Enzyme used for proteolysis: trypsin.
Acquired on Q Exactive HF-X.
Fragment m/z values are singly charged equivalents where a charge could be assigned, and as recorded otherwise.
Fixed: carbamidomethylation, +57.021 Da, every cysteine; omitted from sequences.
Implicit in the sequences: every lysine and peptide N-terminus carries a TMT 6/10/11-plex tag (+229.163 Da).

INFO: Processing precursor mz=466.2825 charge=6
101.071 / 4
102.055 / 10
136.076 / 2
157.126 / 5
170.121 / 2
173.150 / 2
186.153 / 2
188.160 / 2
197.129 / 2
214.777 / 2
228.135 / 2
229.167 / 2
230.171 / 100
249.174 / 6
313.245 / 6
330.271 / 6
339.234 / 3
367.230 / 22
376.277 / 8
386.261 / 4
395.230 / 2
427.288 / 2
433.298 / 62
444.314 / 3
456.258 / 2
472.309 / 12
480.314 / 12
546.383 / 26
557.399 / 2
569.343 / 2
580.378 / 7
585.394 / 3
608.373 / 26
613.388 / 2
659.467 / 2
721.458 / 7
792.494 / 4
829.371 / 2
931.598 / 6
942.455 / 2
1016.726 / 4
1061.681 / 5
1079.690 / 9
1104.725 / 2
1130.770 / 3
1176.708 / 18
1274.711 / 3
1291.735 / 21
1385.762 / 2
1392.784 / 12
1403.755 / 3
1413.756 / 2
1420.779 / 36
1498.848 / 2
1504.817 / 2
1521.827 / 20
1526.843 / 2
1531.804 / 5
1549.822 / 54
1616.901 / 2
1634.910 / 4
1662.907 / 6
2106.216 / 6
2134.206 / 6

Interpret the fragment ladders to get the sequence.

Precursor at m/z 466.2825 and 6+, hence neutral mass 2791.651 Da.

Start at 19.018 (water plus a proton) and follow the y series from the C-terminus:
y1 376.277: +357.259 = K(+229.16)
y2 433.298: +57.021 = G
y3 546.383: +113.085 = L/I
y4 659.467: +113.084 = L/I
y5 1016.726: +357.259 = K(+229.16)
y6 1130.770: +114.044 = N
Whole peptide (MH+) minus the last y ion: 1661.89 = an unread stretch

b series, read from the N-terminus, starting from a proton (1.007):
b1 367.230: +366.223 = H with the terminal +229.16
b2 480.314: +113.084 = L/I
b3 608.373: +128.059 = Q
b4 721.458: +113.085 = L/I
b5 792.494: +71.036 = A
b7 1061.681: +269.187 = maybe L/I + R; order not shown
b8 1176.708: +115.027 = perhaps D
b9 1291.735: +115.027 = D
b10 1420.779: +129.044 = E
b11 1549.822: +129.043 = E
b12 1662.907: +113.085 = L/I
b14 2134.206: +471.299 = maybe K(+229.16) + N; order not shown

These steps get as far as HLQLA{269.187}{115.027}DEELNKLLGK, leaving the gaps open. Mass does not tell L from I, so L stands for either.

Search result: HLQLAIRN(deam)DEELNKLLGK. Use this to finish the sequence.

The gap of 269.187 is IR, calculated 269.185.
The gap of 115.027 is N(deam), calculated 115.027.
Whole peptide: calculated 2791.653 Da, measured 2791.651.

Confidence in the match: very high
Labelled peaks: cleaved tag 230.171, y2 433.298, b11 1549.822, b10 1420.779, y3 546.383, b3 608.373, b1 367.230, b9 1291.735, a11 1521.827, b8 1176.708, a10 1392.784, int NK 472.309, b2 480.314, Imm-E 102.055, y1 376.277, b4 721.458, a3 580.378, b14 2134.206, a14 2106.216, b12 1662.907, b11-H2O 1531.804, b7 1061.681, Imm-Q 101.071, b5 792.494, y5 1016.726, a12 1634.910, a1 339.234, b10-NH3 1403.755, int NK-CO 444.314, y6 1130.770, b9-NH3 1274.711, int LNK 585.394, y4 659.467, int AIRN(deam) 456.258, int LN 228.135